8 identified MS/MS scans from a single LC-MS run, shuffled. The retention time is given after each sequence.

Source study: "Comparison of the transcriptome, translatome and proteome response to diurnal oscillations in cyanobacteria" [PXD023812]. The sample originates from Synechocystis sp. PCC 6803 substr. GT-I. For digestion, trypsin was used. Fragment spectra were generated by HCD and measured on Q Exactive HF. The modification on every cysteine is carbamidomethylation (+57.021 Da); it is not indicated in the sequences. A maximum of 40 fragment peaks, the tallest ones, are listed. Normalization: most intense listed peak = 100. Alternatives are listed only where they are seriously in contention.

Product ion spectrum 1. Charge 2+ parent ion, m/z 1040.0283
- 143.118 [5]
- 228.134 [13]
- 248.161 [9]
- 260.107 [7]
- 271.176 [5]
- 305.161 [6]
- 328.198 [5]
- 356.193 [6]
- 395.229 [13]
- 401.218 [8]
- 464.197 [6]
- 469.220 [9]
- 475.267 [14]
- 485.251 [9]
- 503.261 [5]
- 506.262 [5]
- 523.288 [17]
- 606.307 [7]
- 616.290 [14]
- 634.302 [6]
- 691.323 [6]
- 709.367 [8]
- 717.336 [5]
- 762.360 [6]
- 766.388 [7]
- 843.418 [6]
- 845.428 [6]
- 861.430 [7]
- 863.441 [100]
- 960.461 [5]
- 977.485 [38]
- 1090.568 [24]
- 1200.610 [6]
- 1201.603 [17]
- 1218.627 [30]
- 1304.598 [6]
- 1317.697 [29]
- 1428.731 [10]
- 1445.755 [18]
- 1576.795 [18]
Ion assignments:
248.16: y2
395.23: y3
523.29: y4
709.37: y5
766.39: y6
863.44: y7
977.49: y8
1090.57: y9
1218.63: y10
1317.70: y11
1445.76: y12
1576.80: y13
228.13: b3
356.19: b5
503.26: b6
634.30: b7
762.36: b8
861.43: b9
506.26: y4-NH3
845.43: y7-H2O
960.46: y8-NH3
1200.61: y10-H2O
1201.60: y10-NH3
1428.73: y12-NH3
485.25: b6-H2O
616.29: b7-H2O
843.42: b9-H2O
143.12: a2
328.20: a5
475.27: a6
606.31: a7
260.11: internal MQ
464.20: internal GFMQ
469.22: internal PGWQ
717.34: internal PGWQFT
Plausible peptides: {"GIGAGFMQVQLNPGWQFTK": "99%"}
Recorded at 60.1 min

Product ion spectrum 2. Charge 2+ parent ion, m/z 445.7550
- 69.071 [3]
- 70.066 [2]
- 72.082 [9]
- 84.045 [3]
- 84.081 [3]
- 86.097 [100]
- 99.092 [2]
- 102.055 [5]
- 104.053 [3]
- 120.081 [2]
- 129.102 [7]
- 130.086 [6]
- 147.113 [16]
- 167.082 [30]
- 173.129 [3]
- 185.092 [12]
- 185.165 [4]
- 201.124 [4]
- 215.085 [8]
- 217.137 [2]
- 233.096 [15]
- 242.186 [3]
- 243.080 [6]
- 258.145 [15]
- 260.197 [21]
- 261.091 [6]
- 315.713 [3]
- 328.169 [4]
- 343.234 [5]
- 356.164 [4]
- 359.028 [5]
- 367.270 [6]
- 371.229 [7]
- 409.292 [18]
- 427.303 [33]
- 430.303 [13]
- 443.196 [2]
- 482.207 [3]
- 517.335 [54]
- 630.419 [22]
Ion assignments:
147.11: y1
260.20: y2
430.30: y4
517.34: y5
630.42: y6
315.71: y6(2+)
261.09: b2
129.10: y1-H2O
130.09: y1-NH3
242.19: y2-H2O
243.08: b2-H2O
356.16: b3-H2O
443.20: b4-H2O
102.06: a1
233.10: a2
173.13: internal IS-CO
201.12: internal IS
258.15: internal ISG
371.23: internal ISGI
84.05: imm E-H2O
84.08: imm K-NH3
86.10: imm L/I
104.05: imm M
Plausible peptides: {"EMISGILK": "99%"}
Recorded at 40.0 min

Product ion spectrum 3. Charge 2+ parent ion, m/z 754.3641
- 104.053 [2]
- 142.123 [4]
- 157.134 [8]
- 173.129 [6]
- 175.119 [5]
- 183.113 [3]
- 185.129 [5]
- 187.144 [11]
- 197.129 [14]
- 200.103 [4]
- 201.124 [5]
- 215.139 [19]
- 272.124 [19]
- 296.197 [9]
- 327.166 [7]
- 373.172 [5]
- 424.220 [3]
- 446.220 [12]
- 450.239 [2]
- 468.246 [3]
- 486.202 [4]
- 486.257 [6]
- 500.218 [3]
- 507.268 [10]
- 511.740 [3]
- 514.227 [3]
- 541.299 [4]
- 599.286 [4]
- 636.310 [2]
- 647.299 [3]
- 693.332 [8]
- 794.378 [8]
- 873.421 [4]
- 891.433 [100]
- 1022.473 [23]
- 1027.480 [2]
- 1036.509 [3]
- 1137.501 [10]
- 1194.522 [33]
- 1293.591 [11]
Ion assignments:
175.12: y1
507.27: y5
636.31: y6
693.33: y7
794.38: y8
891.43: y9
446.22: y9(2+)
1022.47: y10
511.74: y10(2+)
1137.50: y11
1194.52: y12
1293.59: y13
647.30: y13(2+)
215.14: b2
486.26: b5
873.42: y9-H2O
197.13: b2-H2O
296.20: b3-H2O
468.25: b5-H2O
599.29: b6-H2O
187.14: a2
173.13: internal TV-CO
183.11: internal TV-H2O
201.12: internal TV
272.12: internal VGD
373.17: internal TVGD
104.05: imm M
Plausible peptides: {"LTVGDMPTGEGGFAR": "99%"}
Recorded at 41.3 min

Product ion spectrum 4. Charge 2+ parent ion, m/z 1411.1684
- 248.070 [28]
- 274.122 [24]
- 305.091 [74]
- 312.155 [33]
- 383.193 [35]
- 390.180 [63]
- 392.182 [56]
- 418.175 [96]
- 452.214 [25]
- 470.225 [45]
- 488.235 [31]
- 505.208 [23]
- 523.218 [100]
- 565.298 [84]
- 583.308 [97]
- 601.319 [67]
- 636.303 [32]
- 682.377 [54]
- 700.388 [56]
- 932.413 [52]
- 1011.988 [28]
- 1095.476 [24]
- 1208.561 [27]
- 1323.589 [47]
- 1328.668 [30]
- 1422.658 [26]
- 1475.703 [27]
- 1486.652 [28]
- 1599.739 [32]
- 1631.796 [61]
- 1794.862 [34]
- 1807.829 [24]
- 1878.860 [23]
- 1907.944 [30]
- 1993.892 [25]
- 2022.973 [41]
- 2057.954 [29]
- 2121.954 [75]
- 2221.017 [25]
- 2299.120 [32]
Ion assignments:
523.22: y5
636.30: y6
1807.83: y16
1878.86: y17
1993.89: y18
2121.95: y20
2221.02: y21
488.24: b5
601.32: b6
700.39: b7
1328.67: b14
1475.70: b15
1631.80: b17
1794.86: b18
1907.94: b19
2022.97: b20
1011.99: b20(2+)
2299.12: b22
505.21: y5-H2O
2057.95: y20-CH4SO
312.16: b3-H2O
383.19: b4-H2O
470.23: b5-H2O
583.31: b6-H2O
682.38: b7-H2O
248.07: internal CS
274.12: internal IC
305.09: internal CSG
392.18: internal YLD
418.18: internal ICSG
Plausible peptides: {"EVTASLVGADAGKEM(ox)GVYLDYICSGLS": "99%"}
Recorded at 59.5 min

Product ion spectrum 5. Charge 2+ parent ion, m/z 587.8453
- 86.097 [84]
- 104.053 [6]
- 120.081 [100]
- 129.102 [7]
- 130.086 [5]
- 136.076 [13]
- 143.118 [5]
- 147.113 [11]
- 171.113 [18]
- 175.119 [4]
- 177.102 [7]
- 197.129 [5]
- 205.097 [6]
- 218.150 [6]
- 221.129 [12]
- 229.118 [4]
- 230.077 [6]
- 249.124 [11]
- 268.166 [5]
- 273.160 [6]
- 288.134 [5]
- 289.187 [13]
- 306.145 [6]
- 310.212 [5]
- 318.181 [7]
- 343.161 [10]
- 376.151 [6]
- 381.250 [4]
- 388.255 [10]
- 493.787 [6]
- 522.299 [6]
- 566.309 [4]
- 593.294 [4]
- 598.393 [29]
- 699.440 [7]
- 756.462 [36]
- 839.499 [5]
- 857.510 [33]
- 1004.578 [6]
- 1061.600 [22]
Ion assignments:
147.11: y1
218.15: y2
289.19: y3
388.26: y4
598.39: y6
699.44: y7
756.46: y8
857.51: y9
1004.58: y10
1061.60: y11
171.11: b2
318.18: b3
129.10: y1-H2O
130.09: y1-NH3
839.50: y9-H2O
493.79: y10-H2O(2+)
522.30: y11-H2O(2+)
143.12: a2
177.10: internal GF-CO
205.10: internal GF
221.13: internal FT-CO
249.12: internal FT
288.13: internal GFT-H2O
306.15: internal GFT
310.21: internal PIV
381.25: internal PIVA
86.10: imm L/I
120.08: imm F
Plausible peptides: {"IGFTGTPIVAAK": "99%"}
Recorded at 41.8 min

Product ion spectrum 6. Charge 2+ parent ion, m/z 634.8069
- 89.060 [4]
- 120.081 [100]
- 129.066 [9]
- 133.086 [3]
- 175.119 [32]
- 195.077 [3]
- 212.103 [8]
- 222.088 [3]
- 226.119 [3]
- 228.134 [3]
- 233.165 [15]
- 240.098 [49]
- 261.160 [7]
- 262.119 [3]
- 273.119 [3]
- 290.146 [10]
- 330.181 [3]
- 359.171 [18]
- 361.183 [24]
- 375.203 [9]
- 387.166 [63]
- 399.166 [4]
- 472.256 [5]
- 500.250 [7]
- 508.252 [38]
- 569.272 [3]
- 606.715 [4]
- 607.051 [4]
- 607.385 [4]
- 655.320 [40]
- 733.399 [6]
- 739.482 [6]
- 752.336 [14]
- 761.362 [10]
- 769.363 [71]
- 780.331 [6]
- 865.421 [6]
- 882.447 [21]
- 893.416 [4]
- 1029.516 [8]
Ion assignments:
175.12: y1
290.15: y2
361.18: y3
508.25: y4
655.32: y5
769.36: y6
882.45: y7
1029.52: y8
240.10: b2
387.17: b3
500.25: b4
761.36: b6
273.12: y2-NH3
752.34: y6-NH3
865.42: y7-NH3
222.09: b2-H2O
212.10: a2
359.17: a3
472.26: a4
228.13: internal LN
233.17: internal FL-CO
261.16: internal FL
262.12: internal NF
375.20: internal FLN
120.08: imm F
Plausible peptides: {"(pyro)-QQFLNFFADR": "99%"}
Recorded at 72.1 min

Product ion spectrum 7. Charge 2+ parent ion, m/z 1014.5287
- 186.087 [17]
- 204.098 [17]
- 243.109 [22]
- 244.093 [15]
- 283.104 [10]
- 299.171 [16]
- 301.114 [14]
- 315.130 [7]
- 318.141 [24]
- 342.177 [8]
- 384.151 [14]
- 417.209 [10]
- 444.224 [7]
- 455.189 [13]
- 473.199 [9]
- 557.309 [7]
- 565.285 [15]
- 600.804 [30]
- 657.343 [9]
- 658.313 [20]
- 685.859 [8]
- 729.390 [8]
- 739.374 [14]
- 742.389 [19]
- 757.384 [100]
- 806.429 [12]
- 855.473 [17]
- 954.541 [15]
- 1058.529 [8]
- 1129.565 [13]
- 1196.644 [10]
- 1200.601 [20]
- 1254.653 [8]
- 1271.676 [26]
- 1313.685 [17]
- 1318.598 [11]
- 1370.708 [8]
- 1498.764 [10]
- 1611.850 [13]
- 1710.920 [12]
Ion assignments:
204.10: y2
318.14: y3
417.21: y4
1271.68: y13
244.09: b3
315.13: b4
473.20: b6
658.31: b8
757.38: b9
1058.53: b12
1129.57: b13
565.29: b13(2+)
1200.60: b14
600.80: b14(2+)
1313.69: b15
657.34: b15(2+)
1370.71: b16
685.86: b16(2+)
1498.76: b17
1611.85: b18
806.43: b18(2+)
1710.92: b19
186.09: y2-H2O
301.11: y3-NH3
1254.65: y13-NH3
384.15: b5-H2O
455.19: b6-H2O
739.37: b9-H2O
729.39: a9
243.11: internal NQ
299.17: internal LGQ
342.18: internal VNQ
444.22: internal PGFAA
557.31: internal PGFAAL
Plausible peptides: {"DGAASAGKVPGFAALGQIVNQG": "99%"}
Recorded at 57.7 min

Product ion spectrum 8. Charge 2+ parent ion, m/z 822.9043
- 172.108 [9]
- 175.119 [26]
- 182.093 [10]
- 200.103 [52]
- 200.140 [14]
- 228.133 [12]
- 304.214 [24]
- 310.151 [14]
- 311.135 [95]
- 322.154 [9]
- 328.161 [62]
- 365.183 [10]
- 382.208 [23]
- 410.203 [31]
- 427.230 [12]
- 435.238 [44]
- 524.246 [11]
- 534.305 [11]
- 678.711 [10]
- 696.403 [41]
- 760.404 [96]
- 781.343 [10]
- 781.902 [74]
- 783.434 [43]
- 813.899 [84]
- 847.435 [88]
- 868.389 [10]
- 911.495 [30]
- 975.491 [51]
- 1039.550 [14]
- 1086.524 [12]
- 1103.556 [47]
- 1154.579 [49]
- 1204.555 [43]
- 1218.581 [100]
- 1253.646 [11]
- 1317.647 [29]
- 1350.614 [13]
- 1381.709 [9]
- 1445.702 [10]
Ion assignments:
175.12: y1
322.15: y2
435.24: y3
534.31: y4
760.40: y6
847.44: y7
975.49: y8
1103.56: y9
1218.58: y10
1317.65: y11
1445.70: y12
200.10: b2
328.16: b3
427.23: b4
696.40: y6-CH4SO
783.43: y7-CH4SO
911.50: y8-CH4SO
1039.55: y9-CH4SO
1086.52: y9-NH3
1154.58: y10-CH4SO
1253.65: y11-CH4SO
1381.71: y12-CH4SO
182.09: b2-H2O
310.15: b3-H2O
311.14: b3-NH3
410.20: b4-NH3
524.25: b5-H2O
781.34: b7-NH3
172.11: a2
813.90: p-H2O(2+)
200.14: internal QV-CO
228.13: internal QV
Plausible peptides: {"QAQVDQQSPEVLM(ox)R": "99%"}
Recorded at 29.2 min